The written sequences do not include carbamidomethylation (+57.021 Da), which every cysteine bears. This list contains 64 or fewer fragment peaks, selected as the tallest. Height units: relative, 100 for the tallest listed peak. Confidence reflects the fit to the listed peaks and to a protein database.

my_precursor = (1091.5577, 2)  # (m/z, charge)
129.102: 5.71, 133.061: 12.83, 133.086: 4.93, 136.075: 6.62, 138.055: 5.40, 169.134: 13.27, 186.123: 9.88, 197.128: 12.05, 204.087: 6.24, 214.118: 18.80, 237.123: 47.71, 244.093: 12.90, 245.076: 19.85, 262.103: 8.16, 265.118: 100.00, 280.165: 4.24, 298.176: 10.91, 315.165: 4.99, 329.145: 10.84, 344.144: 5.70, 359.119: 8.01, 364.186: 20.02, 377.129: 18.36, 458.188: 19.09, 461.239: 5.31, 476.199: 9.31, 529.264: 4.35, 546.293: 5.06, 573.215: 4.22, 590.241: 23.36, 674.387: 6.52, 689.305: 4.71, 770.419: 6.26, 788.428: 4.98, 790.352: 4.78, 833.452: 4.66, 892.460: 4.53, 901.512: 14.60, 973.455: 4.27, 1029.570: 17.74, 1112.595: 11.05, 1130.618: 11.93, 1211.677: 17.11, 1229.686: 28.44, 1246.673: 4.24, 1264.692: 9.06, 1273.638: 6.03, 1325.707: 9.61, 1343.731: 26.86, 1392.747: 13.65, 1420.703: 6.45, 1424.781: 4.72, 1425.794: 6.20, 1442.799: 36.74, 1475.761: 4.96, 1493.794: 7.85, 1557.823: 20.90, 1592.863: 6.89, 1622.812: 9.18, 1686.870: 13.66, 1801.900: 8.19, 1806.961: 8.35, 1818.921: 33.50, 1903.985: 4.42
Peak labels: 133.061 -> y1 +N, 262.103 -> y2 +E, 377.129 -> y3 +D, 476.199 -> y4 +V, 590.241 -> y5 +N, 689.305 -> y6 +V, 790.352 -> y7 +T, 1273.638 -> y11, 1420.703 -> y12 +F, 1622.812 -> y14 +TT, 1818.921 -> y16 +PV, 265.118 -> b2 +TY, 364.186 -> b3 +V, 461.239 -> b4 +P, 1264.692 -> b11, 1392.747 -> b12 +Q, 1493.794 -> b13 +T, 1592.863 -> b14 +V, 244.093 -> y2-H2O, 245.076 -> y2-NH3, 359.119 -> y3-H2O, 458.188 -> y4-H2O, 573.215 -> y5-NH3, 1801.900 -> y16-NH3, 1246.673 -> b11-H2O, 788.428 -> b14-NH3 2+, 1903.985 -> b17-NH3, 237.123 -> a2, 169.134 -> internal VP-CO, 186.123 -> internal VN-CO, 197.128 -> internal VP, 214.118 -> internal VN, 280.165 -> internal PVT-H2O, 298.176 -> internal PVT, 315.165 -> internal TVN, 329.145 -> internal NVD, 344.144 -> internal VDE, 546.293 -> internal PVTTF, 674.387 -> internal PVTTFK, 136.075 -> imm Y
Possible sequences:
* TYVPVTTFKNLQTVNVDEN - 99%
Formula: C97H152N24O33 | Intensity explained: 66% | Bonds covered: 14 of 18 | From protein: Large ribosomal subunit protein eL31 (RPL31, P62899) | Position in protein: 107-125 | Organism: Homo sapiens | Stretches of unproven order: T1-Y2, K9-L11

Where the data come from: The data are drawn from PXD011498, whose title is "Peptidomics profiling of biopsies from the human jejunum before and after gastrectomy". The sample comes from Homo sapiens. Conditions of this sample: material: jejunum biopsy tissue; extract: peptides, guanidine HCl homogenate, acetonitrile precipitation, HLB solid phase extraction, reduced and alkylated. Data were acquired on peptides that had not been treated with a protease. The instrument used was Q Exactive.